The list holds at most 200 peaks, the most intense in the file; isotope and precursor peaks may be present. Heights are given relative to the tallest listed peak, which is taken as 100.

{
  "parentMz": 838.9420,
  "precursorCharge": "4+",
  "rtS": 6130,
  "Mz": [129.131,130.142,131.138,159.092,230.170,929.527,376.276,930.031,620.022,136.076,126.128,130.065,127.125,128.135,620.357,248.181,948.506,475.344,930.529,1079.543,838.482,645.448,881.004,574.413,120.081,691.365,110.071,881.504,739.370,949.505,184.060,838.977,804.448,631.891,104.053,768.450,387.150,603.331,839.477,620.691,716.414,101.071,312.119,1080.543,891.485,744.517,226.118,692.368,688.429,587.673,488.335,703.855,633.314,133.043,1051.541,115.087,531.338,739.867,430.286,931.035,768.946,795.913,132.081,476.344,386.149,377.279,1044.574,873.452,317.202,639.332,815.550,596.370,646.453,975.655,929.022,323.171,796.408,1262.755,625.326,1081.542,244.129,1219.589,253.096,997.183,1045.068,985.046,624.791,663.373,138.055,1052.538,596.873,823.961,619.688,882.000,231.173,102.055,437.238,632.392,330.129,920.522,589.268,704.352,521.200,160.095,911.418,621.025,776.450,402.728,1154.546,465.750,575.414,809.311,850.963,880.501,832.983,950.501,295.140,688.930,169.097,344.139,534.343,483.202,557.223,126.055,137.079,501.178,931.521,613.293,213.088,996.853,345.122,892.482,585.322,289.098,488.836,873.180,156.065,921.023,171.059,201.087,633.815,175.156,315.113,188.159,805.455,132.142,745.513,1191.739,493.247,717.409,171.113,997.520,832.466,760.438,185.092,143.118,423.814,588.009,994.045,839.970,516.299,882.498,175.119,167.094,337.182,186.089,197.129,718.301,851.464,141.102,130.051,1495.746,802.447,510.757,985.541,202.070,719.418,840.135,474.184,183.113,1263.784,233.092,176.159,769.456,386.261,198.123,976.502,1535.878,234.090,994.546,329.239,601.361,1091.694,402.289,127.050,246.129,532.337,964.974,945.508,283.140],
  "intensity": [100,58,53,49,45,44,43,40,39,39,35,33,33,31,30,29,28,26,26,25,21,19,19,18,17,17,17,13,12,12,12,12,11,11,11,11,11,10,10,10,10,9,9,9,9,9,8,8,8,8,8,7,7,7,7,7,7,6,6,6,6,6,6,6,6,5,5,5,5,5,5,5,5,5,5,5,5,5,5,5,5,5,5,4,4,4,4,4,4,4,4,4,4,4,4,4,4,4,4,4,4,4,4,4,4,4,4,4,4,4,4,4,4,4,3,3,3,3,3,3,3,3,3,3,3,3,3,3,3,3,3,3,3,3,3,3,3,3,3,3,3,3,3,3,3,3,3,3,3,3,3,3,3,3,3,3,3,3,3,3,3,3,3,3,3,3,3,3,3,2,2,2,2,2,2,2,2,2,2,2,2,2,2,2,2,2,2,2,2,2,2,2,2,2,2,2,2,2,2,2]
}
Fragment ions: imm Q = 101.07, imm E = 102.06, imm M = 104.05, reporter = 126.13, reporter = 127.13, reporter = 128.14, reporter = 129.13, reporter = 130.14, reporter = 131.14, reporter M+1 = 132.14, imm C(cam) = 133.04, imm W = 159.09, imm W M+1 = 160.10, int PQ-CO = 198.12, int PQ = 226.12, intact tag = 230.17, intact tag M+1 = 231.17, int QC[Carbamidomethyl] = 289.10, b1 = 317.20, int PPQ = 323.17, y1 = 376.28, y1 M+1 = 377.28, int PQC[Carbamidomethyl] = 386.15, a2 = 402.29, y3(2+) = 423.81, b2 = 430.29, int PPQC[Carbamidomethyl] = 483.20, y4(2+) = 488.34, y4(2+) M+1 = 488.84, b3 = 531.34, b3 M+1 = 532.34, y11(3+) = 587.67, y11(3+) M+1 = 588.01, y6(2+) = 596.37, y6(2+) M+1 = 596.87, y12(3+) = 620.02, y12(3+) M+1 = 620.36, y12(3+) M+2 = 620.69, y12(3+) M+3 = 621.03, y7(2+) = 631.89, y7(2+) M+1 = 632.39, a4 = 663.37, y8(2+) = 688.43, y8(2+) M+1 = 688.93, b4 = 691.37, b4 M+1 = 692.37, y9(2+) = 768.45, y9(2+) M+1 = 768.95, a5 = 776.45, b5 = 804.45, b5 M+1 = 805.46, y10-NH3(2+) = 823.96, y10(2+) = 832.47, y11(2+) = 881.00, y11(2+) M+1 = 881.50, y11(2+) M+2 = 882.00, y11(2+) M+3 = 882.50, b6 = 891.49, b6 M+1 = 892.48, y12-H2O(2+) = 920.52, y12-H2O(2+) M+1 = 921.02, y12(2+) = 929.53, y12(2+) M+1 = 930.03, y12(2+) M+2 = 930.53, y12(2+) M+3 = 931.04, b7 = 948.51, b7 M+1 = 949.51, b7 M+2 = 950.50, y4 = 975.66, y13-H2O(2+) = 985.05, y13-H2O(2+) M+1 = 985.54, y13(2+) = 994.05, y13(2+) M+1 = 994.55, y14(2+) = 1044.57, y14(2+) M+1 = 1045.07, a8 = 1051.54, a8 M+1 = 1052.54, b8 = 1079.54, b8 M+1 = 1080.54, b8 M+2 = 1081.54, y6 = 1191.74, y7 = 1262.76, y9 = 1535.88
Best candidate: [TMT6plex]-SITC[Carbamidomethyl]ISGMWTEPPQC[Carbamidomethyl]IATDELK[TMT6plex]K[TMT6plex]
How sure: very likely
Formula: C138[13C]12H245N32[15N]3O44S3
Theoretical neutral mass: 3351.7485 Da
Precursor error: -2.9 ppm
Matched intensity: 62%
Cleavages seen: 20 of 22
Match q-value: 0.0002
Neutral mass: 3351.739 Da
Order taken from the database: T18-D19, L21-K22

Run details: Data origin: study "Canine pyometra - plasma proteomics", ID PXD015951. Sample species: Canis lupus familiaris. The sample was digested using trypsin. Instrument: Q Exactive Plus.